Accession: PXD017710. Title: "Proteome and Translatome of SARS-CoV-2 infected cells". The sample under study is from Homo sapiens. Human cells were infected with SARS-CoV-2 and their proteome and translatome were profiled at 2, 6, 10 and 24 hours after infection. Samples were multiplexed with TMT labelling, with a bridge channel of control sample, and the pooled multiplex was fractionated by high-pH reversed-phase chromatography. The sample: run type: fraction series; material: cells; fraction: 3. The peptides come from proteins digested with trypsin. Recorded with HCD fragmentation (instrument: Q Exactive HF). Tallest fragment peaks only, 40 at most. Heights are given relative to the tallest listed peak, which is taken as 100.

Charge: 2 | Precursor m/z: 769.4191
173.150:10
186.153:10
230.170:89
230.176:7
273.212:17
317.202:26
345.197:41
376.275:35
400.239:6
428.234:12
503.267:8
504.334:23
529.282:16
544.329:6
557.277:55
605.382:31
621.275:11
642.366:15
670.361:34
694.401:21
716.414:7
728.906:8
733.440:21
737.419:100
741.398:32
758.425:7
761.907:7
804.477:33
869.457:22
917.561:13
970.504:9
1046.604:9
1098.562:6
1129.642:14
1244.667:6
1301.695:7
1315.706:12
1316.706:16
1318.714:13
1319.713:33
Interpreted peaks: 376.275 y1 | 504.334 y2 | 605.382 y3 | 733.440 y4 | 804.477 y5 | 917.561 y6 | 1046.604 y7 | 345.197 b1 | 621.275 b3 | 716.414 y4-NH3 | 1129.642 y8-CH4SO | 428.234 b2-CH4SO | 557.277 b3-CH4SO | 670.361 b4-CH4SO | 741.398 b5-CH4SO | 869.457 b6-CH4SO | 970.504 b7-CH4SO | 1098.562 b8-CH4SO | 317.202 a1 | 737.419 precursor-CH4SO²⁺ | 230.170 tag ion
Shortlist:
#1 [TMT6plex]-DM[Oxidation]EIAQTQK[TMT6plex], probability 0.99
PTMs: a TMT 6/10/11-plex tag on the N-terminus, oxidation on M2 and a TMT 6/10/11-plex tag on K9; Explained intensity: 73%; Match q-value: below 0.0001; Protein's organism: Homo sapiens; Measured neutral mass: 1536.824 Da; Order not fixed by the main ion series: none